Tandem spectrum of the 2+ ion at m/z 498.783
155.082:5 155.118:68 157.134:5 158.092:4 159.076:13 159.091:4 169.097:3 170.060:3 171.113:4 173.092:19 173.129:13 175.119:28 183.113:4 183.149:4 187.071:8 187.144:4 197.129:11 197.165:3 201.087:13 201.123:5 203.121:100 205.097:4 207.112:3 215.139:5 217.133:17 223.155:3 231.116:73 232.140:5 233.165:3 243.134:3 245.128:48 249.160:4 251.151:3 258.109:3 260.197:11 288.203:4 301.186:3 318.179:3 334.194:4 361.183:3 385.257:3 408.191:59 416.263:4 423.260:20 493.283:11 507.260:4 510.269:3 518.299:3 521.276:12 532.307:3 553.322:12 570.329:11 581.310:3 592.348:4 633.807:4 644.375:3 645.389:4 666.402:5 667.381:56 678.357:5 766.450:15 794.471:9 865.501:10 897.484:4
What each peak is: y2 +LK at 260.197 | y3 +Y at 423.260 | y4 +F at 570.329 | y5 +P at 667.381 | y5++ at 334.194 | y6 +V at 766.450 | y7 +M at 897.484 | b2 +VM at 231.116 | a2 at 203.121 | internal PFY at 408.191 | internal VPFY at 507.260 | internal PFYL at 521.276
Possible identities: {"VMVPFYLK": "99%"}
Chemical formula: C50H77N9O10S; Monoisotopic mass: 995.5514 Da; Matched intensity: 47%; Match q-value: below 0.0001; Protein: Uncharacterized protein (SPOA0123, Q5LLA3); Precursor neutral mass: 995.551 Da; Stretches of unproven order: L7-K8

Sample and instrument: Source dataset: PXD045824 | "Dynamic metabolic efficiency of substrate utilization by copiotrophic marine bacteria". The study covers Alteromonas macleodii and Ruegeria pomeroyi DSS-3. Sample details: strain: DSS-3; material: cells; medium: acetate. Proteolysis: trypsin. The data come from Orbitrap Fusion.